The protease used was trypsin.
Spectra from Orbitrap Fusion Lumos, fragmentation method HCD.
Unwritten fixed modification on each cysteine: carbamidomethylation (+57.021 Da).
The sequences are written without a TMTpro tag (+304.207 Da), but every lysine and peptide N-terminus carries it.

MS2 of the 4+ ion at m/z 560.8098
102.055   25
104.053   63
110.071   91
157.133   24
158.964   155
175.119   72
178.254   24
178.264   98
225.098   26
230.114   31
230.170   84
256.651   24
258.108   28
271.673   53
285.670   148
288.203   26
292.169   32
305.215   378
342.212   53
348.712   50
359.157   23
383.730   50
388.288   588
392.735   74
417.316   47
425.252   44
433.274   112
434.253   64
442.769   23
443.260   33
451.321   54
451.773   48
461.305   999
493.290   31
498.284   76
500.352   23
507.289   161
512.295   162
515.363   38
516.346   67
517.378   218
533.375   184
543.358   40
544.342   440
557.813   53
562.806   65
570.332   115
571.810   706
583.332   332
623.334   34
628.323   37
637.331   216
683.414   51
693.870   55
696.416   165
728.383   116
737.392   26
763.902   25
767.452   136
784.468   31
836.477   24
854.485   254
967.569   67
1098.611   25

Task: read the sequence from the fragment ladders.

The neutral mass calculated from the precursor m/z 560.8098 and charge 4+ is 2239.210 Da.

y series, C-terminal end first, starting from the mass of water plus a proton (19.018):
y1 175.119: +156.101 = R
y2 288.203: +113.084 = L/I
y4 512.295: +224.092 = a gap (could be H + S, in either order)
y5 583.332: +71.037 = A
y6 696.416: +113.084 = L/I
y7 767.452: +71.036 = A
y8 854.485: +87.033 = S
y9 967.569: +113.084 = L/I
y10 1098.611: +131.042 = M
From the last y ion to the whole peptide (MH+): 1141.61 = unidentified residues

b ladder as read from the N-terminus, with a proton (1.007) as the base:
b? 433.274: +432.267 = a gap (could be Q, or A + G, after taking off the terminal +304.21, in either order)
b? 570.332: +137.058 = H
b? 683.414: +113.082 = L/I
b? 784.468: +101.054 = T

Across the two ladders, b 784.468 to the complement of y 1098.611: 358.15 = unidentified residues

Partial sequence: (432.267 Da)HLT(358.15 Da)MLSALA(224.092 Da)LR. Leu and Ile weigh the same, so both are written L.

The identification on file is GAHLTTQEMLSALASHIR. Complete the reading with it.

The gap of 432.267 is [TMTpro]-GA, calculated 432.266.
The gap of 358.15 is TQE, calculated 358.149.
The gap of 224.092 is SH, calculated 224.091.
Whole peptide: calculated 2239.207 Da, measured 2239.210.

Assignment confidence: very strong, 99%
Interpreted peaks: 175.119 -> y1; 288.203 -> y2; 512.295 -> y4; 256.651 -> y4++; 583.332 -> y5; 292.169 -> y5++; 696.416 -> y6; 348.712 -> y6++; 767.452 -> y7; 854.485 -> y8; 967.569 -> y9; 1098.611 -> y10; 433.274 -> b2; 570.332 -> b3; 285.670 -> b3++; 683.414 -> b4; 342.212 -> b4++; 784.468 -> b5; 392.735 -> b5++; 443.260 -> b6++; 507.289 -> b7++; 571.810 -> b8++; 637.331 -> b9++; 693.870 -> b10++; 737.392 -> b11++; 836.477 -> y8-H2O; 383.730 -> b5-H2O++; 434.253 -> b6-H2O++; 498.284 -> b7-H2O++; 562.806 -> b8-H2O++; 628.323 -> b9-H2O++; 728.383 -> b11-H2O++; 763.902 -> b12-H2O++; 225.098 -> internal-SH; 230.114 -> internal-TQ; 258.108 -> internal-QE; 359.157 -> internal-TQE; 102.055 -> imm E; 104.053 -> imm M; 110.071 -> imm H; 305.215 -> whole tag